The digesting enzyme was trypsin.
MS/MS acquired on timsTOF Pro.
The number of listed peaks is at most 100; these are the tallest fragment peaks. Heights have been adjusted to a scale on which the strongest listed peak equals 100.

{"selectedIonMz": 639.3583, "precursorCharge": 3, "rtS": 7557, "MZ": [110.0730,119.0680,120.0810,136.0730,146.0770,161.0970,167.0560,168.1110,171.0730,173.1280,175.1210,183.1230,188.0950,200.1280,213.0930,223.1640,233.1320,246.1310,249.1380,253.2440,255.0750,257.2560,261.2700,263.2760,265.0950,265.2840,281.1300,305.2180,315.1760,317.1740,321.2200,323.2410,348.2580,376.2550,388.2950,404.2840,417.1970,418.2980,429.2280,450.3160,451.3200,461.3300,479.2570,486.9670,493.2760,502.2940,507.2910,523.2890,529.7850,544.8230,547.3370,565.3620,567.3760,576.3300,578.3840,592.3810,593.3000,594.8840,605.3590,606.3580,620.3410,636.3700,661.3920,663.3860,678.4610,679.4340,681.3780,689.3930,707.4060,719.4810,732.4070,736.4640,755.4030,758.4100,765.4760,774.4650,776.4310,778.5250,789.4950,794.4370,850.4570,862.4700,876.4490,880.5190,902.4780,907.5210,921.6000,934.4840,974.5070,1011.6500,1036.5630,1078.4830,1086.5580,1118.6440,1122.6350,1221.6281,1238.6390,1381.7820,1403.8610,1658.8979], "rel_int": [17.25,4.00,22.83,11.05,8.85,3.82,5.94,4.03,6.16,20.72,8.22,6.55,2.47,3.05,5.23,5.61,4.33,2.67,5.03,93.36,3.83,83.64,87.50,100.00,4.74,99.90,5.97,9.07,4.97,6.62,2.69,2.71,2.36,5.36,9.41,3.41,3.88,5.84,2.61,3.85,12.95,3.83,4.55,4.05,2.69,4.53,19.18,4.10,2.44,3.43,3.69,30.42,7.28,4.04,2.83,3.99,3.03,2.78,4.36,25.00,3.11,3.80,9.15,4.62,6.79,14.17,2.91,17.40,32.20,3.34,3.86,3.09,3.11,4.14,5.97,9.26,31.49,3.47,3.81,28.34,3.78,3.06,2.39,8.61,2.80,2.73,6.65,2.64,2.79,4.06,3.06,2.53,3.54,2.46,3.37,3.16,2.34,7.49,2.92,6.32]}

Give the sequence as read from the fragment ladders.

The precursor sits at m/z 639.3583 with charge 3+, so the neutral mass is 1915.053 Da.

y ladder, starting at 19.018 for water plus a proton, read from the C-terminus:
y1 451.3200: +432.3022 = K(+304.21)
y2 565.3620: +114.0420 = N
y4 765.4760: +200.1140 = a gap that fits L/I + S, or T + V (order open)
y ion 1122.6350: +357.1590 = a gap that this step does not resolve
Subtract the last y ion from the whole peptide (MH+): 793.43 = a gap that this step does not resolve

b ions: N-terminus first, starting mass one proton (1.007):
b1 376.2550: +375.2477 = A with the terminal +304.21
b2 507.2910: +131.0360 = M
b3 606.3580: +99.0670 = V
b4 707.4060: +101.0480 = T
b5 794.4370: +87.0310 = S
b6 907.5210: +113.0840 = L/I
b7 1036.5630: +129.0420 = E

From b 1036.5630, y 765.4760 and the neutral mass: 115.03 = D

Combined: (+304.21)-AMVTSLED<gap 200.1140>NK(+304.21). These steps give only the mass of each gap. Each L may be isoleucine.

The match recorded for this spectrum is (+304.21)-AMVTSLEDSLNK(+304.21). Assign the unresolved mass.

- SL: calculated 200.116, observed 200.1140
Its calculated mass is 1915.058 Da, and the precursor gives 1915.053.

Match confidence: almost certain
Explained peaks: {"a1": 348.26, "b1": 376.26, "y1": 451.32, "b2": 507.29, "y2": 565.36, "b3": 606.36, "b4-H2O": 689.39, "b4": 707.41, "y4": 765.48, "b5-H2O": 776.43, "b5": 794.44, "b6": 907.52, "b7": 1036.56, "y7": 1122.64}